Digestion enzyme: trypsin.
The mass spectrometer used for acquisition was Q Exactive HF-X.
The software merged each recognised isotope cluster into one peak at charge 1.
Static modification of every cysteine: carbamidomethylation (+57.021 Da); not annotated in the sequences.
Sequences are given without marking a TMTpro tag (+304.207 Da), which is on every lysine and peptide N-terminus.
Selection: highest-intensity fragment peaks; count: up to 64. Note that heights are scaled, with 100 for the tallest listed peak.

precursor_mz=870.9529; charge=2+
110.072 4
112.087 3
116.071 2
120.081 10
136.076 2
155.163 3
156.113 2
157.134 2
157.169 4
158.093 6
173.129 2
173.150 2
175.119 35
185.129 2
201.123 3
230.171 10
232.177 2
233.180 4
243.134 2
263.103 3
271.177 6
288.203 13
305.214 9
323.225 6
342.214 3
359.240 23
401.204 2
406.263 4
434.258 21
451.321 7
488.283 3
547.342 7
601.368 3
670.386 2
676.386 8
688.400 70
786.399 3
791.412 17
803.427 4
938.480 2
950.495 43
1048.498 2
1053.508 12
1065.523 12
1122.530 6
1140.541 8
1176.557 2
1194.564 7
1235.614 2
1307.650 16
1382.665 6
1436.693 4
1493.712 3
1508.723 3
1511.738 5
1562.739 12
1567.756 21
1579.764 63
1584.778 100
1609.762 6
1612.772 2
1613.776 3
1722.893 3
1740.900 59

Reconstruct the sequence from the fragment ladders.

A neutral mass of 1739.891 Da follows from the precursor at m/z 870.9529 with charge 2+.

y-ion ladder, read starting at the C-terminus, from H2O plus a proton (19.018):
y1 175.119: +156.101 = R
y2 288.203: +113.084 = L/I
y3 359.240: +71.037 = A
y4 488.283: +129.043 = E
y5 601.368: +113.085 = L/I
y6 688.400: +87.032 = S
y7 803.427: +115.027 = D
y8 950.495: +147.068 = F
y9 1065.523: +115.028 = D
y10 1194.564: +129.041 = E
y11 1307.650: +113.086 = L/I
End of the y ladder to MH+: 433.25 = E with the terminal +304.21

b ions read from the N-terminal end; the starting point is a proton (1.007):
b1 434.258: +433.251 = E with the terminal +304.21
b2 547.342: +113.084 = L/I
b3 676.386: +129.044 = E
b4 791.412: +115.026 = D
b5 938.480: +147.068 = F
b6 1053.508: +115.028 = D
b7 1140.541: +87.033 = S
b9 1382.665: +242.124 = a gap that fits E + L/I (order open)
Step from the final b ion to the whole peptide (MH+ - H2O): 340.22 = a gap of unknown composition

Peptide match EIEDFDSLEALR; calc. mass 1739.890 Da. Telling L from I takes more than these masses.

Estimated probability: 99%
Fragment assignments:
- 112.09: imm. R-NH3
- 120.08: imm. F
- 157.13: AL-CO internal
- 158.09: y1-NH3
- 173.13: SL-CO internal
- 175.12: y1
- 185.13: AL internal
- 201.12: SL internal
- 243.13: IE internal
- 263.10: DF internal
- 271.18: y2-NH3
- 288.20: y2
- 305.21: cleaved tag
- 342.21: y3-NH3
- 359.24: y3
- 401.20: SLEA internal
- 406.26: a1
- 434.26: b1
- 488.28: y4
- 547.34: b2
- 601.37: y5
- 670.39: y6-H2O
- 676.39: b3
- 688.40: y6
- 786.40: y7-NH3
- 791.41: b4
- 803.43: y7
- 938.48: b5
- 950.50: y8
- 1048.50: y9-NH3
- 1053.51: b6
- 1065.52: y9
- 1122.53: b7-H2O
- 1140.54: b7
- 1176.56: y10-H2O
- 1194.56: y10
- 1235.61: b8-H2O
- 1307.65: y11
- 1382.67: b9
- 1740.90: prec